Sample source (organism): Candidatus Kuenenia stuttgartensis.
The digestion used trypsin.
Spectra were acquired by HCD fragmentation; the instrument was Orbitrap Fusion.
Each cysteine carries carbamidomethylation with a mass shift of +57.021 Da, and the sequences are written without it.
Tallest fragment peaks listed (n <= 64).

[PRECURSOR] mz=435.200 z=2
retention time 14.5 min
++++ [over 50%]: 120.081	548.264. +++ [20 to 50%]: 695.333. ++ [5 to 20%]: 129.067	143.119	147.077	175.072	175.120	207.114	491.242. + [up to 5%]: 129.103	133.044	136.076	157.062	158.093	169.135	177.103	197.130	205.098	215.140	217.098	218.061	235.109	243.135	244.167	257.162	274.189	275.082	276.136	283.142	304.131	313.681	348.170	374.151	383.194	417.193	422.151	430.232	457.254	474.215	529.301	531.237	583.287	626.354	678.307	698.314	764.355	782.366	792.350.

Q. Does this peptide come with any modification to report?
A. No, none to report.

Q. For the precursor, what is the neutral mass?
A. The expression (m/z − 1.00728) × 2 evaluates to 868.385 Da.

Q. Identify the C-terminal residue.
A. R = arginine.

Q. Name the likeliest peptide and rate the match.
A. SSFGGCVR [99%]

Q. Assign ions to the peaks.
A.
- 120.08: F immonium
- 133.04: C(cam) immonium
- 147.08: a2
- 157.06: b2-H2O
- 158.09: y1-NH3
- 175.07: b2
- 175.12: y1
- 177.10: int FG-CO
- 205.10: int FG
- 207.11: int SF-CO
- 217.10: int SF-H2O
- 218.06: int GC
- 235.11: int SF
- 257.16: y2-NH3
- 274.19: y2
- 275.08: int GGC
- 304.13: b3-H2O
- 348.17: y6^2
- 374.15: int GGCV
- 417.19: y3-NH3
- 422.15: int FGGC
- 474.22: y4-NH3
- 491.24: y4
- 531.24: y5-NH3
- 548.26: y5
- 678.31: y6-NH3
- 695.33: y6
- 764.36: y7-H2O
- 782.37: y7

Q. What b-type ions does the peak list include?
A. b2.

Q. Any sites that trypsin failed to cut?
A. The peptide contains none.

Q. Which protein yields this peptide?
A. TldD protein, part of proposed TldE/TldD proteolytic complex (KsCSTR_43030, Q1PX64, Kuenenia stuttgartiensis), residues 43 to 50; number of other genes with the same peptide: 1.

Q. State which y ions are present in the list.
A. y1, y2, y4, y5, y6 and y7.